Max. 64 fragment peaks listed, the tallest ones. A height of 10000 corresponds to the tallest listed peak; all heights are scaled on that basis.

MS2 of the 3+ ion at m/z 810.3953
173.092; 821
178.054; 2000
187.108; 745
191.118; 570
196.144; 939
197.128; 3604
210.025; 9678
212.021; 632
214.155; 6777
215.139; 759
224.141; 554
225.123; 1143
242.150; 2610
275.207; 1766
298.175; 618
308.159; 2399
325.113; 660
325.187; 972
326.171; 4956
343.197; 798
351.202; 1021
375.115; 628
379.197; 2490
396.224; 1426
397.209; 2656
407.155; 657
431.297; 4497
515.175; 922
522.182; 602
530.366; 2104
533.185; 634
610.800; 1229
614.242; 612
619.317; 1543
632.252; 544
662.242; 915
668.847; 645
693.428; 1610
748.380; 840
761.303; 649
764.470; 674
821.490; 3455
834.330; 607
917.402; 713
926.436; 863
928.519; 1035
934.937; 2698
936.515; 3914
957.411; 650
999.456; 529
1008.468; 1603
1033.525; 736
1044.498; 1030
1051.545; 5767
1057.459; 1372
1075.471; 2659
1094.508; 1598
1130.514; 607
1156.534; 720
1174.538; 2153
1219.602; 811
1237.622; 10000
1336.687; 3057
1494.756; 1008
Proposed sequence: QLTAFGSDDGTVWDDGAYVGVKK
Probability: 99%
Other candidates: none
Precursor error: +3.9 ppm
Protein: PYK10-binding protein 1 (PBP1, O04314)
Protein's organism: Arabidopsis thaliana
Observed mass: 2428.164 Da
Order not shown by the fragments: Q1-L2, G6-D9, G10-T11, G20-V21
Fragment annotation: [(275.207, "y(2) +KK"), (431.297, "y(4) +GV"), (530.366, "y(5) +V"), (693.428, "y(6) +Y"), (764.470, "y(7) +A"), (821.490, "y(8) +G"), (936.515, "y(9) +D"), (1051.545, "y(10) +D"), (1237.622, "y(11) +W"), (619.317, "y(11)^2"), (1336.687, "y(12) +V"), (668.847, "y(12)^2"), (1494.756, "y(14) +GT"), (934.937, "y(18)^2"), (1008.468, "y(19)^2 +F"), (1094.508, "y(21)^2 +TA"), (242.150, "b(2) +QL"), (343.197, "b(3) +T"), (1033.525, "y(10)-18"), (1219.602, "y(11)-18"), (610.800, "y(11)-17^2"), (999.456, "y(19)-18^2"), (224.141, "b(2)-18"), (225.123, "b(2)-17"), (325.187, "b(3)-18"), (326.171, "b(3)-17"), (396.224, "b(4)-18"), (397.209, "b(4)-17"), (917.402, "b(9)-18"), (1075.471, "b(11)-18"), (1174.538, "b(12)-18"), (214.155, "a(2)"), (173.092, "internal TA"), (197.128, "internal LT-18"), (215.139, "internal LT"), (375.115, "internal GSDD"), (407.155, "internal FGSD")]

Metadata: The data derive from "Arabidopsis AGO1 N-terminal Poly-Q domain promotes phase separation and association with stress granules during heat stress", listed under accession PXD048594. The material is from Arabidopsis thaliana. Sample conditions: material: seedlings, GFP immunoprecipitate. Protein digestion was performed with trypsin. MS used: Q Exactive Plus.